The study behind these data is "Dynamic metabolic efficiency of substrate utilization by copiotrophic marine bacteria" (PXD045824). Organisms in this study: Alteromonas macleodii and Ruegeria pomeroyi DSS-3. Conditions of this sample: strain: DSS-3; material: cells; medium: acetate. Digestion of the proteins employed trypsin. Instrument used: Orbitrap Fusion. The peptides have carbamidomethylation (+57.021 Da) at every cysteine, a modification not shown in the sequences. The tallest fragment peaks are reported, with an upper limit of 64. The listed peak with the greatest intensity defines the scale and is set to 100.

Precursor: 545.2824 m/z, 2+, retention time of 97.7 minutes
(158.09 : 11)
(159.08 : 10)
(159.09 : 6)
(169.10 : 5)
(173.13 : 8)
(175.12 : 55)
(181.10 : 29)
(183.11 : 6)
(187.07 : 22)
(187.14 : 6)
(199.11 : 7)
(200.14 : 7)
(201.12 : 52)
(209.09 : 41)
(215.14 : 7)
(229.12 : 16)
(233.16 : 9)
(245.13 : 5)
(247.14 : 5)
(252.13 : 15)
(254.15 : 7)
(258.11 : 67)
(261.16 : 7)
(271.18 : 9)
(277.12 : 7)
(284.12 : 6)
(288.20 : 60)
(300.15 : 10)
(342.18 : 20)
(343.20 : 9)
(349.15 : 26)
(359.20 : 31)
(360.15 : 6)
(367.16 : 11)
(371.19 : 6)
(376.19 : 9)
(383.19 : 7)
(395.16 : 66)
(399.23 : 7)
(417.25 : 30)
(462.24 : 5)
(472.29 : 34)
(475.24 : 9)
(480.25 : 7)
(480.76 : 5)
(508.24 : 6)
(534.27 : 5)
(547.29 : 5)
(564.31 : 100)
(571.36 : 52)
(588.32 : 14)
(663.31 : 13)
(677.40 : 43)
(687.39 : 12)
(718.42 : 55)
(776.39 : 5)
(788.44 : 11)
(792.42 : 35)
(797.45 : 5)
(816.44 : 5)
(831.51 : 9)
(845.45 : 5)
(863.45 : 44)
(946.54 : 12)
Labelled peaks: y1 +R = 175.12, y2 +L = 288.20, y3 +E = 417.25, y4 +F = 564.31, y5 +I = 677.40, y6 +D = 792.42, y8(2+) +PA = 480.76, y1-NH3 = 158.09, y2-NH3 = 271.18, y3-H2O = 399.23, y4-NH3 = 547.29, y7-H2O = 845.45, b2-H2O = 209.09, b4-H2O = 395.16, b5-H2O = 508.24, a2 = 199.11, internal-AD-CO = 159.08, internal-PA = 169.10, internal-AD = 187.07, internal-DI-CO = 201.12, internal-DI = 229.12, internal-IF-CO = 233.16, internal-IF = 261.16, internal-FE = 277.12, internal-PAD = 284.12, internal-ADI = 300.15, internal-DIF = 376.19
Rank 1: EPADIFELR
Certainty: 99%
PTMs: none | Formula: C49H76N12O16 | Calculated monoisotopic mass: 1088.5502 Da | Mass error: +0.0 ppm | Bonds covered: 7 of 8 | Organism: Ruegeria pomeroyi